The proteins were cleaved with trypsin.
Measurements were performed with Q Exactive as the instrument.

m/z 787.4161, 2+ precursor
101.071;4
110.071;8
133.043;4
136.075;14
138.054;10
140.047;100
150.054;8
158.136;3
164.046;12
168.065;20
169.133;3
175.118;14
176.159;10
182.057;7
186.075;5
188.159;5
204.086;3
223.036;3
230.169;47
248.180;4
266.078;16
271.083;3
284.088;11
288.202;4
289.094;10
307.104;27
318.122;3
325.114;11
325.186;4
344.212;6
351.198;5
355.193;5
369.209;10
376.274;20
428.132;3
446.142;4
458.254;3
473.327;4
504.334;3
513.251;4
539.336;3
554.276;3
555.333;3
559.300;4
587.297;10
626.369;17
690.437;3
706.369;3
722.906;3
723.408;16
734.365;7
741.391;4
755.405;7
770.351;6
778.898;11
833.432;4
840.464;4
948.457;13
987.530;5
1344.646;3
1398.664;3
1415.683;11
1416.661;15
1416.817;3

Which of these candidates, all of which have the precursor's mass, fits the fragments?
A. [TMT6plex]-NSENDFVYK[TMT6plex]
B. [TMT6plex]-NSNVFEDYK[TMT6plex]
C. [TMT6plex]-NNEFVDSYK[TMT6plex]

Answer: C

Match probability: 0.99
Identified fragments: imm Y 136.075, whole tag 230.169, b1 344.212, y1 376.274, b2 458.254, y2 539.336, a3 559.300, b3 587.297, y3 626.369, a4 706.369, b4 734.365, y4 741.391, p-17^2+ 778.898, b5 833.432, y5 840.464, b6 948.457, y6 987.530